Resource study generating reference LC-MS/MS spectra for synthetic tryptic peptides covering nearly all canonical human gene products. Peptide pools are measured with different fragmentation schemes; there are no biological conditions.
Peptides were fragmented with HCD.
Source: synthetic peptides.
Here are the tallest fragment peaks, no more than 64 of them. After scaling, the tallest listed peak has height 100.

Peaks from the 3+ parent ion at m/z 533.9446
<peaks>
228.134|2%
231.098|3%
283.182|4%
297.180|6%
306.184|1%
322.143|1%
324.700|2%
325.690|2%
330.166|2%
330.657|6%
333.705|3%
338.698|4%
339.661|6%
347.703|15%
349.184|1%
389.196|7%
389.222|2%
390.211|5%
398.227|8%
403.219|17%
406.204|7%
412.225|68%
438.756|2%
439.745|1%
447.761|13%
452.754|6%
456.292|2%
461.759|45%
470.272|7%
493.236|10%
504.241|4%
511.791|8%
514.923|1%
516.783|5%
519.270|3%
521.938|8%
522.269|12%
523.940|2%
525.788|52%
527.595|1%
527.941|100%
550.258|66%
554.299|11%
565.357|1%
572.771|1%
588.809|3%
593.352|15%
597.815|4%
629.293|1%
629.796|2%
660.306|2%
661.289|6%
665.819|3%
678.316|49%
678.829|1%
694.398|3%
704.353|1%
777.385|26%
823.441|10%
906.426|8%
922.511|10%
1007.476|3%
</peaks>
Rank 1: IRVSHTEVQGSGSSR [secure]
PTMs: none
Chemical formula: C64H110N24O24
Calculated monoisotopic mass: 1598.8125 Da
Precursor mass error: -0.3 ppm
Share of listed intensity explained: 87%
Interpreted peaks: 349.184 (y3), 406.204 (y4), 493.236 (y5), 550.258 (y6), 678.316 (y7), 339.661 (y7++), 777.385 (y8), 389.196 (y8++), 906.426 (y9), 1007.476 (y10), 504.241 (y10++), 572.771 (y11++), 665.819 (y13++), 456.292 (b4), 593.352 (b5), 297.180 (b5++), 694.398 (b6), 347.703 (b6++), 823.441 (b7), 412.225 (b7++), 922.511 (b8), 461.759 (b8++), 525.788 (b9++), 554.299 (b10++), 597.815 (b11++), 660.306 (y7-H2O), 661.289 (y7-NH3), 330.657 (y7-H2O++), 338.698 (b6-H2O++), 403.219 (b7-H2O++), 452.754 (b8-H2O++), 516.783 (b9-H2O++), 588.809 (b11-H2O++), 704.353 (b14-H2O++), 565.357 (a5), 527.941 (p-H2O+++), 228.134 (int(VQ)), 231.098 (int(TE)), 330.166 (int(TEV))